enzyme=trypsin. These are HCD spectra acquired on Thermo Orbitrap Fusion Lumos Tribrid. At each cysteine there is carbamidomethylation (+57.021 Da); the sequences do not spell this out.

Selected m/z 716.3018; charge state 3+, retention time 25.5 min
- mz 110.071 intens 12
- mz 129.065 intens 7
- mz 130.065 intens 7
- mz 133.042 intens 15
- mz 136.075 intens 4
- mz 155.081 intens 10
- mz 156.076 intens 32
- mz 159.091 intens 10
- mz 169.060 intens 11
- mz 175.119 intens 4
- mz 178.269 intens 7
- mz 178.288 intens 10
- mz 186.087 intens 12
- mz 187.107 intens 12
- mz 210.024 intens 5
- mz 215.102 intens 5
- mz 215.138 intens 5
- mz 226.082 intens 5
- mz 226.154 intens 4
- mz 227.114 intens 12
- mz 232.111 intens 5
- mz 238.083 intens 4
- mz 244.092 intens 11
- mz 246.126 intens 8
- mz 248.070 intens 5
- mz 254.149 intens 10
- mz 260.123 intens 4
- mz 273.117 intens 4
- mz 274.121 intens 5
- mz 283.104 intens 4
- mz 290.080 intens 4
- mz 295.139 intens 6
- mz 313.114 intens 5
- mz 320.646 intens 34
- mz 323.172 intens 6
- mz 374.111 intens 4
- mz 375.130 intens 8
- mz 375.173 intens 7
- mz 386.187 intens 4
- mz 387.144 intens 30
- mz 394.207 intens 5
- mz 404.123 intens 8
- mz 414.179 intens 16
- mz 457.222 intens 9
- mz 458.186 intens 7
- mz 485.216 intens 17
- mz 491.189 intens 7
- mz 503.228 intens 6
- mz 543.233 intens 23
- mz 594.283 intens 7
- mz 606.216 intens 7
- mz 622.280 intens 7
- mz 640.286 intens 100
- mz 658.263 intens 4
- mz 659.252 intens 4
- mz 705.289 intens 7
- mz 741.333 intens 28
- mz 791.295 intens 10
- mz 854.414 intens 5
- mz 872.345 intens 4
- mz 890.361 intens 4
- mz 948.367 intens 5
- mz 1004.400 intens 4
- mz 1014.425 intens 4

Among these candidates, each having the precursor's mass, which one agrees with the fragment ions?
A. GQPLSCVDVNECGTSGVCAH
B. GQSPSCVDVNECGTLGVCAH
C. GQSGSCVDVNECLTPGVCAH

Best fit: C
Matches (b and y ions) = 6 for A, 6 for B and 13 for C.

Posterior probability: 99%
Peak annotations: imm. H 110.071; imm. C(cam) 133.042; int(PG) 155.081; y1 156.076; b2-NH3 169.060; b2 186.087; int(VD-CO) 187.107; int(VD) 215.102; int(LT) 215.138; int(NE-H2O) 226.082; y2 227.114; int(NE) 244.092; int(CL-CO) 246.126; int(SC) 248.070; int(PGV) 254.149; b3 273.117; int(CL) 274.121; int(EC) 290.080; b4-NH3 313.114; y6^2 320.646; int(CVD) 375.130; y3 387.144; int(NEC) 404.123; int(PGVC) 414.179; int(DVNE) 458.186; int(PGVCA) 485.216; y5 543.233; y6 640.286; b7-H2O 658.263; b7-NH3 659.252; y7 741.333; b8 791.295; y8 854.414; b9-H2O 872.345; b9 890.361; b10 1004.400